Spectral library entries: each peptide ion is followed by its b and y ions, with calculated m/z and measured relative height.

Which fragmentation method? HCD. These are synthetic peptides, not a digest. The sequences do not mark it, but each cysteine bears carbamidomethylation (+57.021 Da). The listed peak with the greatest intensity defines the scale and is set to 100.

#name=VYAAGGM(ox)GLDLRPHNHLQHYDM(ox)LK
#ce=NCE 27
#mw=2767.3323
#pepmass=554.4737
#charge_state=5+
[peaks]
MZ 836.3971 height 16 annotation b9
MZ 836.0741 height 11 annotation y22+++
MZ 822.3815 height 6 annotation y6
MZ 812.3951 height 42 annotation y21+++
MZ 788.7161 height 100 annotation y20+++
MZ 769.7089 height 20 annotation y19+++
MZ 750.7017 height 9 annotation y18+++
MZ 701.6899 height 54 annotation y17+++
MZ 685.3225 height 5 annotation y5
MZ 682.6828 height 9 annotation y16+++
MZ 644.9881 height 15 annotation y15+++
MZ 606.9738 height 32 annotation b17+++
MZ 606.6458 height 41 annotation y14+++
MZ 532.2657 height 10 annotation y8++
MZ 522.2592 height 6 annotation y4
MZ 519.2562 height 12 annotation b6
MZ 405.2133 height 3 annotation b4
MZ 334.1761 height 12 annotation b3
MZ 263.1390 height 45 annotation b2
MZ 147.1128 height 12 annotation y1

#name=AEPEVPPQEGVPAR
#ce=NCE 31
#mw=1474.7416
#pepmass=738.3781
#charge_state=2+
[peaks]
MZ 1275.6692 height 5 annotation y12
MZ 1178.6165 height 2 annotation y11
MZ 1049.5739 height 6 annotation y10
MZ 950.5054 height 100 annotation y9
MZ 853.4526 height 11 annotation y8
MZ 756.3999 height 1 annotation y7
MZ 720.3563 height 1 annotation b7
MZ 638.3383 height 12 annotation y12++
MZ 628.3413 height 2 annotation y6
MZ 623.3035 height 1 annotation b6
MZ 526.2507 height 9 annotation b5
MZ 525.2905 height 4 annotation y10++
MZ 499.2987 height 4 annotation y5
MZ 475.7563 height 73 annotation y9++
MZ 442.2773 height 1 annotation y4
MZ 427.2299 height 4 annotation y8++
MZ 427.1823 height 5 annotation b4
MZ 378.7036 height 1 annotation y7++
MZ 343.2088 height 5 annotation y3
MZ 298.1397 height 2 annotation b3
MZ 201.0870 height 4 annotation b2
MZ 175.1190 height 1 annotation y1

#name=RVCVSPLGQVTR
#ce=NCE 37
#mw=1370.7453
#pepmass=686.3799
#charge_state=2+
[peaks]
MZ 1215.6514 height 42 annotation y11
MZ 1197.6409 height 12 annotation b11
MZ 1116.5830 height 54 annotation y10
MZ 1096.5931 height 12 annotation b10
MZ 997.5248 height 58 annotation b9
MZ 956.5524 height 25 annotation y9
MZ 869.4662 height 43 annotation b8
MZ 857.4839 height 58 annotation y8
MZ 812.4447 height 36 annotation b7
MZ 770.4519 height 48 annotation y7
MZ 699.3607 height 2 annotation b6
MZ 673.3992 height 4 annotation y6
MZ 602.3079 height 49 annotation b5
MZ 599.3240 height 3 annotation b11++
MZ 560.3151 height 12 annotation y5
MZ 548.8002 height 2 annotation b10++
MZ 515.2759 height 14 annotation b4
MZ 503.2936 height 4 annotation y4
MZ 499.2660 height 4 annotation b9++
MZ 435.2367 height 10 annotation b8++
MZ 416.2075 height 7 annotation b3
MZ 406.7260 height 6 annotation b7++
MZ 375.2350 height 7 annotation y3
MZ 350.1840 height 13 annotation b6++
MZ 276.1666 height 16 annotation y2
MZ 256.1768 height 6 annotation b2
MZ 175.1190 height 100 annotation y1

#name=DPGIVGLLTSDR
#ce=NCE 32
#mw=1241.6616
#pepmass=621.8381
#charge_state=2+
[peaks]
MZ 1030.5891 height 11 annotation y10
MZ 973.5677 height 6 annotation y9
MZ 866.4982 height 1 annotation b9
MZ 860.4836 height 100 annotation y8
MZ 765.4505 height 1 annotation b8
MZ 761.4152 height 74 annotation y7
MZ 704.3937 height 9 annotation y6
MZ 652.3665 height 4 annotation b7
MZ 591.3097 height 17 annotation y5
MZ 564.3246 height 4 annotation y11++
MZ 539.2824 height 5 annotation b6
MZ 482.2609 height 14 annotation b5
MZ 478.2256 height 10 annotation y4
MZ 430.7455 height 1 annotation y8++
MZ 383.1925 height 29 annotation b4
MZ 381.2112 height 1 annotation y7++
MZ 377.1779 height 4 annotation y3
MZ 290.1459 height 1 annotation y2
MZ 270.1085 height 82 annotation b3
MZ 213.0870 height 28 annotation b2
MZ 175.1190 height 12 annotation y1

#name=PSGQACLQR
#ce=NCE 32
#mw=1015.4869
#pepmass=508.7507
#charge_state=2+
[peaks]
MZ 919.4414 height 100 annotation y8
MZ 832.4094 height 70 annotation y7
MZ 775.3879 height 12 annotation y6
MZ 714.3239 height 4 annotation b7
MZ 647.3293 height 41 annotation y5
MZ 601.2399 height 2 annotation b6
MZ 576.2922 height 19 annotation y4
MZ 460.2244 height 1 annotation y8++
MZ 441.2092 height 4 annotation b5
MZ 416.7083 height 1 annotation y7++
MZ 416.2616 height 6 annotation y3
MZ 370.1721 height 9 annotation b4
MZ 303.1775 height 6 annotation y2
MZ 242.1135 height 7 annotation b3
MZ 185.0921 height 26 annotation b2
MZ 175.1190 height 12 annotation y1

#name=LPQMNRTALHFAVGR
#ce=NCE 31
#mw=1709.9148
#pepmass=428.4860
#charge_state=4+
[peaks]
MZ 1025.5560 height 4 annotation b9
MZ 971.5421 height 4 annotation y9
MZ 912.4720 height 42 annotation b8
MZ 750.8962 height 40 annotation y13++
MZ 740.3981 height 3 annotation b13++
MZ 740.3872 height 3 annotation b6
MZ 686.8669 height 45 annotation y12++
MZ 686.3733 height 18 annotation y6
MZ 549.3143 height 95 annotation y5
MZ 533.2842 height 100 annotation y14+++
MZ 500.9333 height 45 annotation y13+++
MZ 458.2471 height 60 annotation y12+++
MZ 456.7396 height 16 annotation b8++
MZ 414.5669 height 3 annotation y11+++
MZ 402.2459 height 84 annotation y4
MZ 343.6903 height 33 annotation y6++
MZ 331.2088 height 37 annotation y3
MZ 275.1608 height 6 annotation y5++
MZ 232.1404 height 8 annotation y2
MZ 211.1441 height 9 annotation b2
MZ 175.1190 height 14 annotation y1

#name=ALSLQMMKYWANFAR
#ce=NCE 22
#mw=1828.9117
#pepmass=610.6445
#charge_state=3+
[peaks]
MZ 1323.6588 height 1 annotation b11
MZ 1317.6230 height 1 annotation y10
MZ 1252.6217 height 1 annotation b10
MZ 1186.5826 height 1 annotation y9
MZ 1066.5424 height 5 annotation b9
MZ 1055.5421 height 1 annotation y8
MZ 927.4471 height 4 annotation y7
MZ 903.4791 height 2 annotation b8
MZ 879.9446 height 2 annotation y14++
MZ 828.4073 height 1 annotation b14++
MZ 823.4025 height 100 annotation y13++
MZ 792.8887 height 1 annotation b13++
MZ 779.8865 height 16 annotation y12++
MZ 775.3841 height 2 annotation b7
MZ 764.3839 height 7 annotation y6
MZ 723.3445 height 31 annotation y11++
MZ 719.3545 height 1 annotation b12++
MZ 662.3331 height 3 annotation b11++
MZ 659.3152 height 22 annotation y10++
MZ 644.3436 height 2 annotation b6
MZ 626.8145 height 4 annotation b10++
MZ 593.7949 height 11 annotation y9++
MZ 578.3045 height 27 annotation y5
MZ 533.7748 height 1 annotation b9++
MZ 528.2747 height 7 annotation y8++
MZ 513.3031 height 3 annotation b5
MZ 507.2674 height 17 annotation y4
MZ 464.2272 height 2 annotation y7++
MZ 452.2432 height 2 annotation b8++
MZ 393.2245 height 4 annotation y3
MZ 385.2445 height 3 annotation b4
MZ 382.6956 height 4 annotation y6++
MZ 289.6559 height 2 annotation y5++
MZ 272.1605 height 13 annotation b3
MZ 246.1561 height 2 annotation y2
MZ 185.1284 height 37 annotation b2
MZ 175.1190 height 2 annotation y1

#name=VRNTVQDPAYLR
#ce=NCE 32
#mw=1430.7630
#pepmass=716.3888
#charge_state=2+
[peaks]
MZ 1257.6586 height 3 annotation b11
MZ 1176.6007 height 6 annotation y10
MZ 1144.5746 height 3 annotation b10
MZ 1062.5579 height 2 annotation y9
MZ 981.5112 height 5 annotation b9
MZ 961.5101 height 2 annotation y8
MZ 862.4418 height 4 annotation y7
MZ 813.4213 height 85 annotation b7
MZ 734.3832 height 2 annotation y6
MZ 698.3944 height 2 annotation b6
MZ 666.8546 height 1 annotation y11++
MZ 619.3562 height 100 annotation y5
MZ 572.7909 height 1 annotation b10++
MZ 570.3358 height 1 annotation b5
MZ 491.2592 height 1 annotation b9++
MZ 471.2674 height 1 annotation b4
MZ 455.7407 height 1 annotation b8++
MZ 451.2664 height 1 annotation y3
MZ 407.2143 height 1 annotation b7++
MZ 370.2197 height 1 annotation b3
MZ 288.2030 height 1 annotation y2
MZ 256.1768 height 2 annotation b2
MZ 175.1190 height 11 annotation y1

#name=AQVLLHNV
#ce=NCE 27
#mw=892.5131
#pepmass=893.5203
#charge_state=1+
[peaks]
MZ 776.4413 height 37 annotation b7
MZ 694.4246 height 15 annotation y6
MZ 662.3984 height 56 annotation b6
MZ 595.3562 height 21 annotation y5
MZ 525.3395 height 20 annotation b5
MZ 482.2722 height 42 annotation y4
MZ 412.2554 height 41 annotation b4
MZ 369.1881 height 100 annotation y3
MZ 299.1714 height 34 annotation b3
MZ 200.1030 height 9 annotation b2

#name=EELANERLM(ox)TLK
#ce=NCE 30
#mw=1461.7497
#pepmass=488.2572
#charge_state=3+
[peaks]
MZ 667.3608 height 5 annotation y11++
MZ 621.3640 height 1 annotation y5
MZ 602.8395 height 58 annotation y10++
MZ 546.2975 height 100 annotation y9++
MZ 510.7790 height 48 annotation y8++
MZ 508.2799 height 1 annotation y4
MZ 453.7575 height 12 annotation y7++
MZ 389.2362 height 3 annotation y6++
MZ 361.2445 height 3 annotation y3
MZ 260.1969 height 4 annotation y2
MZ 259.0925 height 7 annotation b2
MZ 147.1128 height 16 annotation y1

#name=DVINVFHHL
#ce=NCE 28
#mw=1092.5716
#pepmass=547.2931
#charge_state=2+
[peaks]
MZ 962.4843 height 2 annotation b8
MZ 879.4835 height 55 annotation y7
MZ 825.4254 height 2 annotation b7
MZ 766.3995 height 100 annotation y6
MZ 688.3665 height 1 annotation b6
MZ 652.3566 height 34 annotation y5
MZ 553.2881 height 52 annotation y4
MZ 541.2980 height 11 annotation b5
MZ 489.7796 height 7 annotation y8++
MZ 481.7458 height 5 annotation b8++
MZ 442.2296 height 20 annotation b4
MZ 440.2454 height 81 annotation y7++
MZ 406.2197 height 26 annotation y3
MZ 383.7034 height 15 annotation y6++
MZ 328.1867 height 20 annotation b3
MZ 326.6819 height 1 annotation y5++
MZ 269.1608 height 31 annotation y2
MZ 215.1026 height 85 annotation b2
MZ 132.1019 height 2 annotation y1

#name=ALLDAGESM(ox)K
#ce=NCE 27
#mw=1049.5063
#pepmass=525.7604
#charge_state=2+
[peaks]
MZ 866.3924 height 95 annotation y8
MZ 753.3083 height 92 annotation y7
MZ 638.2814 height 47 annotation y6
MZ 567.2443 height 33 annotation y5
MZ 510.2228 height 4 annotation y4
MZ 490.2419 height 10 annotation y9++
MZ 484.2766 height 4 annotation b5
MZ 433.6998 height 35 annotation y8++
MZ 381.1802 height 10 annotation y3
MZ 298.2125 height 16 annotation b3
MZ 294.1482 height 3 annotation y2
MZ 185.1284 height 100 annotation b2
MZ 147.1128 height 9 annotation y1

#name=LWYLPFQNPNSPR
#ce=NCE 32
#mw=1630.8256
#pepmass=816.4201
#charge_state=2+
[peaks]
MZ 1518.7488 height 1 annotation y12
MZ 1332.6696 height 13 annotation y11
MZ 1169.6062 height 12 annotation y10
MZ 1062.5408 height 1 annotation b8
MZ 1056.5221 height 100 annotation y9
MZ 959.4694 height 5 annotation y8
MZ 948.4978 height 1 annotation b7
MZ 820.4392 height 1 annotation b6
MZ 812.4009 height 5 annotation y7
MZ 684.3423 height 8 annotation y6
MZ 673.3708 height 1 annotation b5
MZ 585.3067 height 4 annotation y10++
MZ 576.3181 height 2 annotation b4
MZ 570.2994 height 11 annotation y5
MZ 528.7647 height 13 annotation y9++
MZ 480.2383 height 1 annotation y8++
MZ 473.2467 height 1 annotation y4
MZ 463.2340 height 30 annotation b3
MZ 406.7041 height 1 annotation y7++
MZ 359.2037 height 2 annotation y3
MZ 300.1707 height 79 annotation b2
MZ 272.1717 height 20 annotation y2
MZ 175.1190 height 1 annotation y1

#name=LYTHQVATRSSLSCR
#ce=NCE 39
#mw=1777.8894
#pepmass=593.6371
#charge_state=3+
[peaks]
MZ 833.4099 height 23 annotation y14++
MZ 751.8782 height 62 annotation y13++
MZ 709.3298 height 17 annotation y6
MZ 701.3544 height 49 annotation y12++
MZ 632.8250 height 100 annotation y11++
MZ 622.2977 height 8 annotation y5
MZ 568.7957 height 47 annotation y10++
MZ 535.2657 height 4 annotation y4
MZ 519.2615 height 20 annotation y9++
MZ 422.1816 height 9 annotation y3
MZ 335.1496 height 3 annotation y2
MZ 277.1547 height 10 annotation b2
MZ 175.1190 height 27 annotation y1